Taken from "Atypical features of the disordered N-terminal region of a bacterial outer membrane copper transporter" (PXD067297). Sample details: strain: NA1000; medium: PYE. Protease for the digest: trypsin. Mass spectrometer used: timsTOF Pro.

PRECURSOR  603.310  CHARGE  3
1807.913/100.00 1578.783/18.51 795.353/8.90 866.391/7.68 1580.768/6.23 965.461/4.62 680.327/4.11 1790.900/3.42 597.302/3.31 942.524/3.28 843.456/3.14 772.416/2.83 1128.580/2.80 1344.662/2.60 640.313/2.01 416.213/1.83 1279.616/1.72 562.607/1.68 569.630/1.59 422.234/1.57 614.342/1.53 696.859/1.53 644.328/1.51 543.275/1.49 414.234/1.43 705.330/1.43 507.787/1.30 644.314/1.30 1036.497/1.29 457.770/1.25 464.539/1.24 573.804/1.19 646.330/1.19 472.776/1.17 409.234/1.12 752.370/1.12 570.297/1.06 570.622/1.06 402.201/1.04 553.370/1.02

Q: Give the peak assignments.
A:
ion	m/z
y6	680.33
y7	795.35
y8	866.39
y9	965.46
y10	1036.50
y12	1279.62
y12^2	640.31
y13^2	696.86
b4	416.21
b6	644.33
b7	772.42
b8	843.46
b8^2	422.23
b9	942.52
b11	1128.58
b13	1344.66
y14-18^2	752.37
prec-18^3	597.30
prec	1807.91
int(DKAV)	414.23

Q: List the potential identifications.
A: TKGEIDKAVADDTVSMK (confident)

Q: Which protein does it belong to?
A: Ubiquinol-cytochrome c reductase iron-sulfur subunit (CCNA_00505, A0A0H3C5K1), residues 87 to 103.

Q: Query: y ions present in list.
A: y6, y7, y8, y9, y10, y12 and y13.